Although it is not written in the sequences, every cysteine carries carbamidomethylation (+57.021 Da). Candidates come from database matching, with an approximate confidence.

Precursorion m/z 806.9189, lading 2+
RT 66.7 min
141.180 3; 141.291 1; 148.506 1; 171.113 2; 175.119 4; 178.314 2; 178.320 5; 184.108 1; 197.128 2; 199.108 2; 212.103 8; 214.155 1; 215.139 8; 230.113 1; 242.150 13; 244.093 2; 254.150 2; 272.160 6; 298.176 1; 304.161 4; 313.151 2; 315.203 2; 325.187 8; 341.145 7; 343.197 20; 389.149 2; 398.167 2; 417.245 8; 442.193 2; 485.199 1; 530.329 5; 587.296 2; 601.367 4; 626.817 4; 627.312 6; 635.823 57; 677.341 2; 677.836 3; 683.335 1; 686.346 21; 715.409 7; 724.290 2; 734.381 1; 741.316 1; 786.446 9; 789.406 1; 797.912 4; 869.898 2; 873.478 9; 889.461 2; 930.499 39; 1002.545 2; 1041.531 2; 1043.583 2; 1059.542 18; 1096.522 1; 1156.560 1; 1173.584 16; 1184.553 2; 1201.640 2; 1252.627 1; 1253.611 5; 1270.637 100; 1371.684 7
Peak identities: y1 +R at 175.12 | y2 +E at 304.16 | y3 +L at 417.25 | y4 +I at 530.33 | y5 +A at 601.37 | y6 +N at 715.41 | y7 +A at 786.45 | y8 +S at 873.48 | y9 +G at 930.50 | y10 +E at 1059.54 | y11 +N at 1173.58 | y11++ at 587.30 | y12 +P at 1270.64 | y12++ at 635.82 | y13 +T at 1371.68 | y13++ at 686.35 | b3 +AGI at 242.15 | b4 +T at 343.20 | b7 +PNE at 683.34 | y10-H2O at 1041.53 | y11-NH3 at 1156.56 | y12-H2O at 1252.63 | y12-NH3 at 1253.61 | y12-H2O++ at 626.82 | y12-NH3++ at 627.31 | y13-H2O++ at 677.34 | y13-NH3++ at 677.84 | y14-NH3++ at 734.38 | b4-H2O at 325.19 | a3 at 214.16 | a4 at 315.20 | precursor-H2O++ at 797.91 | internal GI at 171.11 | internal PN-CO at 184.11 | internal IT-H2O at 197.13 | internal TP at 199.11 | internal PN at 212.10 | internal IT at 215.14 | internal NE at 244.09 | internal GIT-H2O at 254.15 | internal GIT at 272.16 | internal TPN at 313.15 | internal PNE at 341.15 | internal PNEG at 398.17 | internal TPNE at 442.19 | internal PNEGS at 485.20
Peptide call: AGITPNEGSANAILER (prob. 99%)
Theoretical neutral mass: 1611.8216 Da | Precursor mass error: +1.0 ppm | Explained intensity: 93% | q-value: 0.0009 | Precursor neutral mass: 1611.823 Da | Specificity: one end was not made by the enzyme

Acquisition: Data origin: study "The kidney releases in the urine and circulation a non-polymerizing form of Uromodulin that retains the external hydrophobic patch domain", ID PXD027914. Experimental condition: organism: Homo sapiens; method: Orbitrap Fusion Lumos, trypsin digest, EThcD. The digestion used trypsin. The data were collected using HCD fragmentation.